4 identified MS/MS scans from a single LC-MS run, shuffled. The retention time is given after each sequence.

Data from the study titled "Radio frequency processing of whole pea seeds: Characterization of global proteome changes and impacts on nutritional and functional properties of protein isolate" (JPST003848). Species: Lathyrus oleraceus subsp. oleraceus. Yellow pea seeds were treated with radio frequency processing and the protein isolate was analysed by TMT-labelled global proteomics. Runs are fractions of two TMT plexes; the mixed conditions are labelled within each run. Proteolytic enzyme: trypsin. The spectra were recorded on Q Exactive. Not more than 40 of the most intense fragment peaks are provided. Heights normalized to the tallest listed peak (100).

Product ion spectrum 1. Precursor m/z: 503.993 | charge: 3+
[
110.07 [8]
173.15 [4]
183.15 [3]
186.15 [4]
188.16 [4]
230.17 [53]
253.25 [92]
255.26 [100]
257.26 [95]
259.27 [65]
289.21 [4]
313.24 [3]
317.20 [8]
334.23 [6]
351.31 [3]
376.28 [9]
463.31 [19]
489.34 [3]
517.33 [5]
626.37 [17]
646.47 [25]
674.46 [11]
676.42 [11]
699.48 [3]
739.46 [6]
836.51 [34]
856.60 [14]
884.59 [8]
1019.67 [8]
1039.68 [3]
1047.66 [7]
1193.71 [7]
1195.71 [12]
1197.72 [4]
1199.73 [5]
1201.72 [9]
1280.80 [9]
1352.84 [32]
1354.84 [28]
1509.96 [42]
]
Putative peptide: [TMT6plex]-SK[TMT6plex]PLYSK[TMT6plex]
Estimated confidence: near certain, 99%
Not ruled out: -
Peaks accounted for:
[
110.07 [8] (unassigned)
173.15 [4] (unassigned)
183.15 [3] (unassigned)
186.15 [4] (unassigned)
188.16 [4] (unassigned)
230.17 [53] (cleaved tag)
253.25 [92] (unassigned)
255.26 [100] (unassigned)
257.26 [95] (unassigned)
259.27 [65] (unassigned)
289.21 [4] (a1)
313.24 [3] (unassigned)
317.20 [8] (b1)
334.23 [6] (unassigned)
351.31 [3] (unassigned)
376.28 [9] (y1)
463.31 [19] (y2)
489.34 [3] (unassigned)
517.33 [5] (unassigned)
626.37 [17] (y3)
646.47 [25] (a2)
674.46 [11] (b2)
676.42 [11] (unassigned)
699.48 [3] (unassigned)
739.46 [6] (y4)
836.51 [34] (y5)
856.60 [14] (a4)
884.59 [8] (b4)
1019.67 [8] (a5)
1039.68 [3] (unassigned)
1047.66 [7] (b5)
1193.71 [7] (unassigned)
1195.71 [12] (unassigned)
1197.72 [4] (unassigned)
1199.73 [5] (unassigned)
1201.72 [9] (unassigned)
1280.80 [9] (unassigned)
1352.84 [32] (unassigned)
1354.84 [28] (unassigned)
1509.96 [42] (prec)
]
Recorded at 35.0 min

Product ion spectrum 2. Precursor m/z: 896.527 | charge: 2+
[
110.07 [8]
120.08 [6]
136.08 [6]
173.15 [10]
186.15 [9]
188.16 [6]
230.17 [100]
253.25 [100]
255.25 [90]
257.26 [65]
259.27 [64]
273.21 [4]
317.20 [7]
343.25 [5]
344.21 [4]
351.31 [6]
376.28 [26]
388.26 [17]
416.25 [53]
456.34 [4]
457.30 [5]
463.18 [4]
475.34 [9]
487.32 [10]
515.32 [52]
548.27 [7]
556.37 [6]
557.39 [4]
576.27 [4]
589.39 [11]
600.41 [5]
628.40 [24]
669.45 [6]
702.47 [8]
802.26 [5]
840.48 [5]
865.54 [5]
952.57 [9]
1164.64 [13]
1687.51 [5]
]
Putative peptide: [TMT6plex]-WVLPDSYLNVK[TMT6plex]
Estimated confidence: near certain, 99%
Not ruled out: -
Peaks accounted for:
[
110.07 [8] (unassigned)
120.08 [6] (unassigned)
136.08 [6] (immonium Y)
173.15 [10] (unassigned)
186.15 [9] (unassigned)
188.16 [6] (unassigned)
230.17 [100] (cleaved tag)
253.25 [100] (unassigned)
255.25 [90] (unassigned)
257.26 [65] (unassigned)
259.27 [64] (unassigned)
273.21 [4] (unassigned)
317.20 [7] (unassigned)
343.25 [5] (unassigned)
344.21 [4] (unassigned)
351.31 [6] (unassigned)
376.28 [26] (y1)
388.26 [17] (a1)
416.25 [53] (b1)
456.34 [4] (unassigned)
457.30 [5] (unassigned)
463.18 [4] (internal-PDSY)
475.34 [9] (y2)
487.32 [10] (a2)
515.32 [52] (b2)
548.27 [7] (unassigned)
556.37 [6] (unassigned)
557.39 [4] (unassigned)
576.27 [4] (internal-PDSYL)
589.39 [11] (y3)
600.41 [5] (a3)
628.40 [24] (b3)
669.45 [6] (unassigned)
702.47 [8] (y4)
802.26 [5] (unassigned)
840.48 [5] (b5)
865.54 [5] (y5)
952.57 [9] (y6)
1164.64 [13] (y8)
1687.51 [5] (unassigned)
]
Recorded at 75.2 min

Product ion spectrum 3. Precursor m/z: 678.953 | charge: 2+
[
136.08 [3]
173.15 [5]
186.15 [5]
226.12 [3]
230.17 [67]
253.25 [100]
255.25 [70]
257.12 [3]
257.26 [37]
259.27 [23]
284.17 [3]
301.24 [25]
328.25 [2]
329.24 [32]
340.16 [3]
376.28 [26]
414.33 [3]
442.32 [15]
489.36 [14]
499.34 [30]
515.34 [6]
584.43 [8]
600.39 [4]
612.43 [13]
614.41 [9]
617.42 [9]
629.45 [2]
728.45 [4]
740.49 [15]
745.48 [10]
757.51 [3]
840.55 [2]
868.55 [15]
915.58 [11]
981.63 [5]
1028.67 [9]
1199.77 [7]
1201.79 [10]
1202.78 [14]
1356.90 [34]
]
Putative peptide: [TMT6plex]-VLGIQQIK[TMT6plex]
Estimated confidence: near certain, 98%
Not ruled out: -
Peaks accounted for:
[
136.08 [3] (unassigned)
173.15 [5] (unassigned)
186.15 [5] (unassigned)
226.12 [3] (unassigned)
230.17 [67] (cleaved tag)
253.25 [100] (unassigned)
255.25 [70] (unassigned)
257.12 [3] (unassigned)
257.26 [37] (unassigned)
259.27 [23] (unassigned)
284.17 [3] (unassigned)
301.24 [25] (a1)
328.25 [2] (unassigned)
329.24 [32] (b1)
340.16 [3] (unassigned)
376.28 [26] (y1)
414.33 [3] (a2)
442.32 [15] (b2)
489.36 [14] (y2)
499.34 [30] (b3)
515.34 [6] (unassigned)
584.43 [8] (a4)
600.39 [4] (y3-NH3)
612.43 [13] (b4)
614.41 [9] (unassigned)
617.42 [9] (y3)
629.45 [2] (unassigned)
728.45 [4] (y4-NH3)
740.49 [15] (b5)
745.48 [10] (y4)
757.51 [3] (unassigned)
840.55 [2] (a6)
868.55 [15] (b6)
915.58 [11] (y6)
981.63 [5] (b7)
1028.67 [9] (y7)
1199.77 [7] (unassigned)
1201.79 [10] (unassigned)
1202.78 [14] (unassigned)
1356.90 [34] (prec)
]
Recorded at 55.6 min

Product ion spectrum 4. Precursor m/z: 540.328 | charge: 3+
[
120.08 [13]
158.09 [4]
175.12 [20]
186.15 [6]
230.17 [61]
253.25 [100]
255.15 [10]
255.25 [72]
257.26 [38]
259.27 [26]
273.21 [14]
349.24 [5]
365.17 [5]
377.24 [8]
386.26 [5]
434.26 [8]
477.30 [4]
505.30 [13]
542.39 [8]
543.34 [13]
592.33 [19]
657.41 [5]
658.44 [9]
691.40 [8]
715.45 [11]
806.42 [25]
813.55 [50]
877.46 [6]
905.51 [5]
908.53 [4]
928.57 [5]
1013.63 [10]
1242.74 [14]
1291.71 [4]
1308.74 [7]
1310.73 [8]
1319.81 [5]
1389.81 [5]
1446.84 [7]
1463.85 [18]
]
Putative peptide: [TMT6plex]-FGASVDALK[TMT6plex]PR
Estimated confidence: near certain, 99%
Not ruled out: -
Peaks accounted for:
[
120.08 [13] (immonium F)
158.09 [4] (y1-NH3)
175.12 [20] (y1)
186.15 [6] (unassigned)
230.17 [61] (cleaved tag)
253.25 [100] (unassigned)
255.15 [10] (y2-NH3)
255.25 [72] (unassigned)
257.26 [38] (unassigned)
259.27 [26] (unassigned)
273.21 [14] (unassigned)
349.24 [5] (a1)
365.17 [5] (unassigned)
377.24 [8] (b1)
386.26 [5] (unassigned)
434.26 [8] (b2)
477.30 [4] (a3)
505.30 [13] (b3)
542.39 [8] (internal-ALK[TMT6plex])
543.34 [13] (unassigned)
592.33 [19] (b4)
657.41 [5] (internal-DALK[TMT6plex])
658.44 [9] (unassigned)
691.40 [8] (b5)
715.45 [11] (unassigned)
806.42 [25] (b6)
813.55 [50] (y5)
877.46 [6] (b7)
905.51 [5] (unassigned)
908.53 [4] (unassigned)
928.57 [5] (y6)
1013.63 [10] (unassigned)
1242.74 [14] (y10)
1291.71 [4] (unassigned)
1308.74 [7] (unassigned)
1310.73 [8] (unassigned)
1319.81 [5] (unassigned)
1389.81 [5] (unassigned)
1446.84 [7] (unassigned)
1463.85 [18] (unassigned)
]
Recorded at 49.7 min